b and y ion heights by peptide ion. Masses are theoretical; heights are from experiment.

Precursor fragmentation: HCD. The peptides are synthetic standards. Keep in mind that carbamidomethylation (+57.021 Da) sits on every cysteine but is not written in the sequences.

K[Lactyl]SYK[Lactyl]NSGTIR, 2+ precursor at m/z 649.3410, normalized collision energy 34
175.119=0.354 [y1],
288.155=0.269 [b2],
288.203=0.065 [y2],
389.251=0.050 [y3],
424.235=0.025 [y7++],
446.272=0.150 [y4],
451.219=0.248 [b3],
505.767=0.090 [y8++],
533.304=0.280 [y5],
647.347=0.759 [y6],
651.335=0.042 [b4],
765.378=0.017 [b5],
847.463=0.637 [y7],
852.410=0.011 [b6],
1010.527=1.000 [y8],
1097.559=0.968 [y9]

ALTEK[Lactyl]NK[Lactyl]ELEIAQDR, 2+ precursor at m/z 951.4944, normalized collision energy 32
175.119=0.446 [y1],
185.128=0.462 [b2],
286.176=0.230 [b3],
290.146=0.194 [y2],
418.204=0.486 [y3],
487.251=0.020 [y8++],
489.242=1.000 [y4],
529.772=0.008 [b8++],
602.326=0.469 [y5],
615.335=0.099 [b5],
729.378=0.058 [b6],
731.368=0.640 [y6],
744.389=0.008 [y11++],
808.910=0.031 [y12++],
844.452=0.640 [y7],
859.434=0.114 [y13++],
929.494=0.050 [b7],
973.495=0.788 [y8],
1058.536=0.021 [b8],
1171.620=0.027 [b9],
1173.611=0.299 [y9],
1287.654=0.692 [y10],
1487.770=0.278 [y11],
1616.813=0.084 [y12],
1717.860=0.074 [y13]

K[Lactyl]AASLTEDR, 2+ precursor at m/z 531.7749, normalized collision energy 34
175.119=0.386 [y1],
272.160=0.155 [b2],
290.146=0.064 [y2],
317.164=0.007 [y5++],
343.198=0.158 [b3],
396.198=0.004 [y7++],
419.188=0.017 [y3],
430.230=0.015 [b4],
431.717=0.004 [y8++],
520.236=0.097 [y4],
633.320=0.080 [y5],
720.352=0.244 [y6],
791.389=1.000 [y7],
862.427=0.336 [y8]

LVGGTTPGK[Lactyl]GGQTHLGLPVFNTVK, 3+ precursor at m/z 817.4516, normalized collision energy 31
147.113=0.583 [y1],
213.160=0.527 [b2],
246.181=0.322 [y2],
270.181=0.060 [b3],
347.229=0.104 [y3],
402.734=0.034 [y7++],
428.250=0.072 [b5],
461.272=0.167 [y4],
608.340=0.079 [y5],
612.859=0.011 [y11++],
626.351=0.050 [b7],
663.382=0.006 [y12++],
682.352=0.029 [b14++],
707.409=0.025 [y6],
738.894=0.017 [b15++],
767.405=0.367 [b16++],
784.433=0.214 [y15++],
804.461=0.424 [y7],
884.491=0.033 [y16++],
913.002=0.124 [y17++],
917.545=0.067 [y8],
940.510=0.057 [b10],
961.528=1.000 [y18++],
974.567=0.183 [y9],
995.541=0.028 [b20++],
1012.052=0.252 [y19++],
1087.651=0.098 [y10],
1119.598=0.485 [y22++],
1224.710=0.030 [y11],
1325.758=0.041 [y12],
1533.802=0.015 [b16],
1567.859=0.007 [y15]

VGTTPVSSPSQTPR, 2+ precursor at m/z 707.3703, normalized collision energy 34
157.097=0.064 [b2],
175.119=0.015 [y1],
258.145=0.055 [b3],
272.172=0.041 [y2],
359.193=0.020 [b4],
373.219=0.020 [y3],
386.701=0.004 [y7++],
456.245=0.009 [b5],
501.278=0.008 [y4],
528.278=0.141 [y10++],
578.801=0.025 [y11++],
588.310=0.018 [y5],
685.363=0.256 [y6],
772.395=0.175 [y7],
859.427=0.543 [y8],
958.495=0.137 [y9],
1055.548=1.000 [y10],
1156.596=0.036 [y11],
1257.643=0.007 [y12],
1314.665=0.014 [y13]

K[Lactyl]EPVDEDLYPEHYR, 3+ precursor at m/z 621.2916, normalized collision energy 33
175.119=0.094 [y1],
238.124=0.016 [y3++],
302.646=0.004 [y4++],
321.161=0.005 [b5++],
330.166=0.152 [b2],
338.182=0.063 [y2],
351.172=0.207 [y5++],
427.219=0.015 [b3],
432.704=0.042 [y6++],
475.241=0.142 [y3],
526.287=0.033 [b4],
546.759=0.005 [y8++],
604.284=0.071 [y4],
641.314=0.078 [b5],
668.794=0.023 [y10++],
701.337=1.000 [y5],
718.328=0.014 [y11++],
766.854=0.091 [y12++],
770.357=0.027 [b6],
864.400=0.256 [y6],
885.384=0.099 [b7],
977.484=0.103 [y7],
998.468=0.033 [b8],
1092.511=0.086 [y8],
1221.553=0.059 [y9],
1336.580=0.188 [y10],
1435.649=0.039 [y11]

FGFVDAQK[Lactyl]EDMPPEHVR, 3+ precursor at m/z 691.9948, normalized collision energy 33
175.119=0.235 [y1],
205.097=0.217 [b2],
274.187=0.085 [y2],
319.174=0.069 [y5++],
352.166=0.248 [b3],
367.701=0.307 [y6++],
411.246=0.093 [y3],
433.221=0.734 [y7++],
637.298=0.025 [b6],
637.342=0.302 [y5],
719.343=0.059 [y11++],
734.394=1.000 [y6],
754.862=0.033 [y12++],
765.357=0.040 [b7],
812.375=0.073 [y13++],
861.909=0.037 [y14++],
865.435=0.301 [y7],
965.473=0.029 [b8],
980.462=0.272 [y8],
1109.504=0.213 [y9],
1209.542=0.038 [b10],
1309.620=0.142 [y10],
1437.635=0.029 [b12],
1437.679=0.029 [y11]

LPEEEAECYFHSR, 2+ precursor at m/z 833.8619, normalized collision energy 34
175.119=0.453 [y1],
211.144=0.225 [b2],
262.151=0.372 [y2],
340.187=0.173 [b3],
399.210=0.354 [y3],
469.229=0.182 [b4],
535.230=0.055 [y8++],
546.278=0.343 [y4],
598.272=0.069 [b5],
664.272=0.074 [y10++],
669.309=0.042 [b6],
709.342=0.306 [y5],
728.794=0.075 [y11++],
777.320=0.785 [y12++],
798.352=0.032 [b7],
869.372=0.698 [y6],
998.415=0.716 [y7],
1069.452=1.000 [y8],
1198.495=0.699 [y9],
1327.537=0.832 [y10],
1456.580=0.794 [y11],
1553.633=0.172 [y12]

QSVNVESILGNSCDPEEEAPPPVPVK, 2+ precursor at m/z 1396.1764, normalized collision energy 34
147.113=0.105 [y1],
315.166=0.075 [b3],
343.234=0.293 [y3],
429.209=0.111 [b4],
636.408=0.406 [y6],
733.461=1.000 [y7],
804.498=0.194 [y8],
1288.678=0.345 [y12]

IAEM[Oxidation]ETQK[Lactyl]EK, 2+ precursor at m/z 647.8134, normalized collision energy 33
147.113=0.479 [y1],
185.128=0.671 [b2],
276.155=0.332 [y2],
314.171=0.307 [b3],
461.206=0.099 [b4],
476.271=0.576 [y3],
491.232=0.307 [y7++],
555.753=0.141 [y8++],
591.271=0.203 [y9++],
604.330=0.349 [y4],
705.378=0.799 [y5],
834.420=1.000 [y6],
981.456=0.622 [y7],
1110.498=0.506 [y8],
1181.535=0.512 [y9]

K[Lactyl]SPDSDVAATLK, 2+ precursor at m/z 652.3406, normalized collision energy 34
147.113=0.114 [y1],
260.197=0.068 [y2],
288.155=0.322 [b2],
361.245=0.063 [y3],
385.208=0.019 [b3],
432.282=0.101 [y4],
503.319=0.131 [y5],
508.767=0.384 [y10++],
552.283=0.020 [y11++],
602.387=0.135 [y6],
717.414=0.065 [y7],
804.446=0.200 [y8],
919.473=0.249 [y9],
1016.526=1.000 [y10],
1103.558=0.166 [y11]

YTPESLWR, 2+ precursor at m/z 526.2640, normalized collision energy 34
175.119=0.211 [y1],
265.118=0.103 [b2],
345.682=0.013 [y5++],
361.198=0.043 [y2],
394.208=0.486 [y6++],
474.282=0.033 [y3],
561.314=0.494 [y4],
690.357=0.527 [y5],
787.410=1.000 [y6],
888.457=0.029 [y7]